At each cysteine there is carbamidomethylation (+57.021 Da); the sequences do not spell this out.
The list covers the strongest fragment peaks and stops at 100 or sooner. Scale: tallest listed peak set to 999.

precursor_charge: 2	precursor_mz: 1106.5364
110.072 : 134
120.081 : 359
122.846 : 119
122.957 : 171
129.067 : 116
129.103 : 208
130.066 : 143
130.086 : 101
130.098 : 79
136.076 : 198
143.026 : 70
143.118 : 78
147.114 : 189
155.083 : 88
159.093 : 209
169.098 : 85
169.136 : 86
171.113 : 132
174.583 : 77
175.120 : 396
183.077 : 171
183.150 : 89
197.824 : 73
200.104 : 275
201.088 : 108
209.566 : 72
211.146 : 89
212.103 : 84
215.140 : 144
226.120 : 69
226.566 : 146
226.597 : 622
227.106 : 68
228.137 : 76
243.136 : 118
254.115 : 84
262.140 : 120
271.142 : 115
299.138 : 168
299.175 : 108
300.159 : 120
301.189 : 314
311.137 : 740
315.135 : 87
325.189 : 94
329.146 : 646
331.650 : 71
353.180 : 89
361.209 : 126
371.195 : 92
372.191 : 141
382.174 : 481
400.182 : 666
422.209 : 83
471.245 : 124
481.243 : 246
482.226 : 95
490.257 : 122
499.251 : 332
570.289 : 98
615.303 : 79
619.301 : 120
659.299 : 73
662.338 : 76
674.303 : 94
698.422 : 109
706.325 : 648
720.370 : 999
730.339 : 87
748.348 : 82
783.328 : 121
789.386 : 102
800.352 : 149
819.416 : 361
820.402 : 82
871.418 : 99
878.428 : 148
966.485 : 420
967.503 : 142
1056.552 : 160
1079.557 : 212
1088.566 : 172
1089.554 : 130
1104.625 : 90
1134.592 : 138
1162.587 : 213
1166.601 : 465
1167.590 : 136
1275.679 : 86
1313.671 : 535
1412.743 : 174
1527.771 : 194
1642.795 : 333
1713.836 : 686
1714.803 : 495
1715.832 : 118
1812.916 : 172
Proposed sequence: EAQAVADDVFSLFISEEVDK [99%]
Chemical formula: C98H150N22O36; Theoretical neutral mass: 2211.0583 Da; Precursor mass error: -0.0 ppm; Explained intensity: 54%; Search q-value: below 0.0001; Order not fixed by the main ion series: E1-A2
Fragment ions:
mz,ion
147.11,y1
262.14,y2
361.21,y3
490.26,y4
619.30,y5
706.33,y6
819.42,y7
966.49,y8
1079.56,y9
1166.60,y10
1313.67,y11
1412.74,y12
1527.77,y13
1642.80,y14
1713.84,y15
1812.92,y16
201.09,b2
329.15,b3
400.18,b4
499.25,b5
570.29,b6
800.35,b8
129.10,y1-H2O
130.09,y1-NH3
183.08,b2-H2O
311.14,b3-H2O
382.17,b4-H2O
481.24,b5-H2O
482.23,b5-NH3
783.33,b8-NH3
372.19,a4
143.12,internal AV-CO
171.11,internal AV
200.10,internal AQ
271.14,internal AQA
299.18,internal QAV
120.08,imm(F)

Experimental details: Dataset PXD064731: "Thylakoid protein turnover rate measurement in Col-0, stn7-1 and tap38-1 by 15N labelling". In terms of species, the sample is from Arabidopsis thaliana. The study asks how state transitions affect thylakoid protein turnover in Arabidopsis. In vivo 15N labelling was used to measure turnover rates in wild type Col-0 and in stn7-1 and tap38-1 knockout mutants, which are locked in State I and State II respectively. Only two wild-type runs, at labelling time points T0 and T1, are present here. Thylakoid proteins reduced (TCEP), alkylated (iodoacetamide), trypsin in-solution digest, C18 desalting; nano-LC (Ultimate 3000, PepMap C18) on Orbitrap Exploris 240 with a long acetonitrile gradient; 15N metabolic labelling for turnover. Experimental condition: strain: Col-0; genotype: wild type; treatment: 15N metabolic labelling. Protease for the digest: trypsin. Data were collected with HCD fragmentation on Orbitrap Exploris 240.